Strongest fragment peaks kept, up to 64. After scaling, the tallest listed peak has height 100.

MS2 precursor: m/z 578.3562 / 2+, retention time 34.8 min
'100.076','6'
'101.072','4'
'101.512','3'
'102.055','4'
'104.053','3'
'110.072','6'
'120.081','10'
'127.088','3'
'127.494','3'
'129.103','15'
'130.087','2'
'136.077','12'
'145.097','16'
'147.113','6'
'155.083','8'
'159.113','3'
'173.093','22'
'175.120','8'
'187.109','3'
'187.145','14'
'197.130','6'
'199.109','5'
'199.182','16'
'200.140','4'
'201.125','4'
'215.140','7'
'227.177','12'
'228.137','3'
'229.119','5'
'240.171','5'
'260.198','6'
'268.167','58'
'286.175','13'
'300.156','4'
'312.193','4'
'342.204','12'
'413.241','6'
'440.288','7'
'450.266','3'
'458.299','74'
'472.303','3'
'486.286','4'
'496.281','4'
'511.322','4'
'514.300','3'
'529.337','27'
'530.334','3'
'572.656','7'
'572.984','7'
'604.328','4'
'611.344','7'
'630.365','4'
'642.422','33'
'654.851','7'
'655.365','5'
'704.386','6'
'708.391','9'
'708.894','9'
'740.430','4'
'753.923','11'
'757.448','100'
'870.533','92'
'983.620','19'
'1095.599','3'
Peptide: ATILDLAPTLK
Conf.: 99%
Modifications: none
Elemental formula: C53H94N12O16
Theoretical neutral mass: 1154.6911 Da
Error: +5.9 ppm
Intensity explained: 78%
Order not fixed by the main ion series: A1-T2, P8-T9
Identified fragments: 147.113 -> y1, 260.198 -> y2, 458.299 -> y4, 529.337 -> y5, 642.422 -> y6, 757.448 -> y7, 870.533 -> y8, 983.620 -> y9, 173.093 -> b2, 286.175 -> b3, 129.103 -> y1-H2O, 130.087 -> y1-NH3, 440.288 -> y4-H2O, 511.322 -> y5-H2O, 740.430 -> y7-NH3, 155.083 -> b2-H2O, 268.167 -> b3-H2O, 496.281 -> b5-H2O, 145.097 -> a2, 187.145 -> int TI-CO, 197.130 -> int TI-H2O, 199.109 -> int PT, 199.182 -> int IL-CO, 201.125 -> int LD-CO, 215.140 -> int TI, 227.177 -> int IL, 229.119 -> int LD, 300.156 -> int DLA, 312.193 -> int PTL, 342.204 -> int ILD, 413.241 -> int LDLA

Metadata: The specimen is from Desulfofundulus sp. TPOSR. Sample details: strain: TPOSR (DSM 110707); genome: GCF_011393055.1; material: cells; treatment: lactate (20 mM) as electron donor; time: mid-exponential phase. Enzyme used for proteolysis: trypsin. Which instrument and fragmentation? Orbitrap Exploris 480 and HCD.